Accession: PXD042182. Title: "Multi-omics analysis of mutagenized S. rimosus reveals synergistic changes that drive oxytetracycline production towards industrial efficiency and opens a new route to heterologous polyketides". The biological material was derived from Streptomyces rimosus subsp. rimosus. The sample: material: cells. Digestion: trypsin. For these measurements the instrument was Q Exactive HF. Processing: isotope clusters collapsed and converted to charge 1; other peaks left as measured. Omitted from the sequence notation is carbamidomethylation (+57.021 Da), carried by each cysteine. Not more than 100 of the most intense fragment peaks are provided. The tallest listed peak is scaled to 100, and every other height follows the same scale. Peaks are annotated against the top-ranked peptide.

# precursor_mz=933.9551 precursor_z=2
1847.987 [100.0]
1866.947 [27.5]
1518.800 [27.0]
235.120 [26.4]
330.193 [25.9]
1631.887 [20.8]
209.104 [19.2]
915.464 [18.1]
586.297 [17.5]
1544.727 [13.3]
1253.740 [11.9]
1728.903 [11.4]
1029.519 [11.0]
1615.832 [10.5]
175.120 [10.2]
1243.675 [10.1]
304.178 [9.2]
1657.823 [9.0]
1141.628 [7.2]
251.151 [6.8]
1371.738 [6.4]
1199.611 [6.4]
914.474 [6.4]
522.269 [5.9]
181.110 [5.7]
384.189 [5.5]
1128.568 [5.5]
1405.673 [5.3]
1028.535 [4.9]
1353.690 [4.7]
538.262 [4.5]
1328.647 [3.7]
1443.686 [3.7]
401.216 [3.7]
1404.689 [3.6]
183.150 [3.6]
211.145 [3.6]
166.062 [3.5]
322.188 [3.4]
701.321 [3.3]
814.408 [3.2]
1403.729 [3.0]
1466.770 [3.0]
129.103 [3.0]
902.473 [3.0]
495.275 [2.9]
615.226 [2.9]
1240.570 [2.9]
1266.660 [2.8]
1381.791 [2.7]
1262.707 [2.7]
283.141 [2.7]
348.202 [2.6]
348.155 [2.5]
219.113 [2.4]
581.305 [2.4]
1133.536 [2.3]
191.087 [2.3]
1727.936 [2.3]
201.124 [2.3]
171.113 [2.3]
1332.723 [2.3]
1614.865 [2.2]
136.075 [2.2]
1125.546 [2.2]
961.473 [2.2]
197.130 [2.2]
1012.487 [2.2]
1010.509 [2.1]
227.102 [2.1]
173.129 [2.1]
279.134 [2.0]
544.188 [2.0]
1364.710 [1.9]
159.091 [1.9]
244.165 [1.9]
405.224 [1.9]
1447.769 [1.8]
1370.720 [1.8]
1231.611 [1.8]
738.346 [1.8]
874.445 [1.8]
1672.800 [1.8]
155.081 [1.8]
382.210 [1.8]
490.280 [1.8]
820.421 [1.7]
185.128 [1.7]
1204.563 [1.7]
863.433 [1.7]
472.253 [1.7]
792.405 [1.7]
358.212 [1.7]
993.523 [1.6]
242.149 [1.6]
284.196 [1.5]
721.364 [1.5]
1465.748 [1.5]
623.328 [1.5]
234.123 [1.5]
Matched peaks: 175.120 y1 | 522.269 y4 | 721.364 y7 | 792.405 y8 | 863.433 y9 | 1010.509 y10 | 1125.546 y11 | 1240.570 y12 | 201.124 b2 | 173.129 a2 | 244.165 a3
Best match: TVAGGQLDDFAAAGAEFAR (0.90)
Modifications: none | Formula: C81H123N23O28 | Precursor error: +2.6 ppm | Share of listed intensity explained: 6% | Cleavages seen: 9 of 18 | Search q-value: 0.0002 | Protein match: FAD-dependent urate hydroxylase HpyO/Asp monooxygenase CreE-like FAD/NAD(P)-binding domain-containing protein (SRIMR7_37740, A0ABY3ZC80) | Organism: Streptomyces rimosus | Measured neutral mass: 1865.896 Da
Probable co-eluting peptide: HALTDEAVDAYVTAFSR, 2+, precursor 933.46. Ions: 209.104 b2 | 322.188 b3 | 538.262 b5 | 581.305 y5 | 738.346 b7 | 914.474 y8 | 1128.568 y10 | 1199.611 y11 | 1328.647 y12 | 1443.686 y13 | 1544.727 y14 | 1657.823 y15